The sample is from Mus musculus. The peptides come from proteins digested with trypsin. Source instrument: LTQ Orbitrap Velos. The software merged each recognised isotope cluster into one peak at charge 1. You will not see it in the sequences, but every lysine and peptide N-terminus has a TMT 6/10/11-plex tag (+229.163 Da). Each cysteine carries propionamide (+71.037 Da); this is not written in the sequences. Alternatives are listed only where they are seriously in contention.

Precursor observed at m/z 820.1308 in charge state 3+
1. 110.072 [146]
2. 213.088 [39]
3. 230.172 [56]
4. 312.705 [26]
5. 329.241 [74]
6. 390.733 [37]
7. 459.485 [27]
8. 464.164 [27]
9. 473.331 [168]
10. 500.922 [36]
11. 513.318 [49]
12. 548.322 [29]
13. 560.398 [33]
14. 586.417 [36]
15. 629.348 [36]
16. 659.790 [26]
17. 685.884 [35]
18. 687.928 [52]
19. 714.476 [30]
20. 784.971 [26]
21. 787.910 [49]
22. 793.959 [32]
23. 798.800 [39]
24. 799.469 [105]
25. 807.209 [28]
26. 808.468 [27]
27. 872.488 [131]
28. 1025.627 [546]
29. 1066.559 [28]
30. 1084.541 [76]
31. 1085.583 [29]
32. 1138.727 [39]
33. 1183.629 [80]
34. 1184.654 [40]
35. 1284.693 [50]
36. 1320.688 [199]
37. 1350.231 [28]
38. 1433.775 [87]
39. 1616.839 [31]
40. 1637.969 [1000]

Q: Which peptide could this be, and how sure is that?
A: VPEM(ox)AVPDVHLPDVQLPK
ID confidence: 99%

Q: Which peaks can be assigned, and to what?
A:
473.33	y2
586.42	y3
714.48	y4
1025.63	y7
513.32	y7^2
687.93	y10^2
793.96	y12^2
329.24	b1
872.49	b6
1183.63	b9
1320.69	b10
1433.78	b11
1066.56	b8-18
798.80	prec-64^3
213.09	internal-PD
110.07	H immonium
230.17	tag ion

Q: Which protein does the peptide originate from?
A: Periaxin (Prx, O55103), residues 539 to 556.

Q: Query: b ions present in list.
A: b1, b6, b9, b10 and b11.